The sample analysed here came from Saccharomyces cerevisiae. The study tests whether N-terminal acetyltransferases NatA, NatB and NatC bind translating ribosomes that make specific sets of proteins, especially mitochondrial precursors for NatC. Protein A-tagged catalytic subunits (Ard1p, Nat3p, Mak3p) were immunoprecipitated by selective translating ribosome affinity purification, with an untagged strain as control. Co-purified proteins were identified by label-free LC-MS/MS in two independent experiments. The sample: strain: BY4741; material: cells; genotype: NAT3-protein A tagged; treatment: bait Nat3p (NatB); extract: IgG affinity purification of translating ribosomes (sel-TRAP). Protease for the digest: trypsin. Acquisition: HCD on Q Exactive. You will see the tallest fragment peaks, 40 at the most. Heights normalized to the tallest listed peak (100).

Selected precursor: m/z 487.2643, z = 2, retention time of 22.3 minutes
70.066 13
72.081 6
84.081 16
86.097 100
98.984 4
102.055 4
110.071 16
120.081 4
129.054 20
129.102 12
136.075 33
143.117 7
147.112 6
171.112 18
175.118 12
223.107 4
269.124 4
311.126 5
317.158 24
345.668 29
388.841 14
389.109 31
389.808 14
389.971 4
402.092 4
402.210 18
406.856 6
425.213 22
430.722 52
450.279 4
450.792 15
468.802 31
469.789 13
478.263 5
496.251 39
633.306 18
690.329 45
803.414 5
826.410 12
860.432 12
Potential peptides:
#1 LGLGHAYSR [0.99]
Mods: none; Precursor error: -0.1 ppm; Intensity explained: 64%; Cleavages seen: 7 of 8; Protein match: Nucleolar protein 56 (NOP56, Q12460); Position in protein: 152-160
Fragment annotation: {"86.097": "Imm-L/I", "110.071": "Imm-H", "136.075": "Imm-Y", "143.117": "a2", "171.112": "b2", "175.118": "y1", "317.158": "y5++", "345.668": "y6++", "402.210": "y7++", "425.213": "y3", "430.722": "y8++", "496.251": "y4", "633.306": "y5", "690.329": "y6", "803.414": "y7", "860.432": "y8"}